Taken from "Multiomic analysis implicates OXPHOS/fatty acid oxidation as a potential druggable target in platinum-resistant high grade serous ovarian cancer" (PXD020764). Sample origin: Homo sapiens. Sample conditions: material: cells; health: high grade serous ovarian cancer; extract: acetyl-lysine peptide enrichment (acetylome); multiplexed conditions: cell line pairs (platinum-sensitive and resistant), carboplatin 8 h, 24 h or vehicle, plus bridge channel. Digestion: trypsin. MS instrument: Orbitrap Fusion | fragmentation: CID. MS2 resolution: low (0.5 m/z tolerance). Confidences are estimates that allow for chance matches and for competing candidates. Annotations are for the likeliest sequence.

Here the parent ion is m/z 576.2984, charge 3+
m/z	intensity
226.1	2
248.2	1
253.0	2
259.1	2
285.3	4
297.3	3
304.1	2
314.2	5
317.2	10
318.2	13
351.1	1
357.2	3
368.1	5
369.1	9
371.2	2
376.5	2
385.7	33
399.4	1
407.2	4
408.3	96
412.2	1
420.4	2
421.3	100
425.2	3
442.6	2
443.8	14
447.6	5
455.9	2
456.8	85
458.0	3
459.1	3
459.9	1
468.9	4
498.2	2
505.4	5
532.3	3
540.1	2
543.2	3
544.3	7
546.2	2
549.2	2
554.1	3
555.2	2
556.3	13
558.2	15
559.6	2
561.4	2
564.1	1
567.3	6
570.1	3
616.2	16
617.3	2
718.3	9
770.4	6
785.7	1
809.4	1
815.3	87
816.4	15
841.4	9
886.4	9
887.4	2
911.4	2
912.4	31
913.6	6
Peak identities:
m/z 718.3: y6
m/z 815.3: y7
m/z 408.3: y7^2
m/z 886.4: y8
m/z 443.8: y8^2
m/z 556.3: y11^2
m/z 616.2: b3
m/z 357.2: b4^2
m/z 770.4: b5
m/z 385.7: b5^2
m/z 841.4: b6
m/z 421.3: b6^2
m/z 912.4: b7
m/z 456.8: b7^2
m/z 505.4: b8^2
m/z 617.3: b3 M+1
m/z 816.4: y7 M+1
m/z 887.4: y8 M+1
m/z 913.6: b7 M+1
Matches:
#1 (+229.16)-TDK(+42.01)PGAAPPSTEER (high)
Mods: a TMT 6/10/11-plex tag on the N-terminus and acetylation on K3 | Monoisotopic mass: 1725.8736 Da | Intensity explained: 78% | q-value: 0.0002 | Organism: Homo sapiens | Measured neutral mass: 1725.873 Da | Order not fixed by the main ion series: T1-K3, P9-R14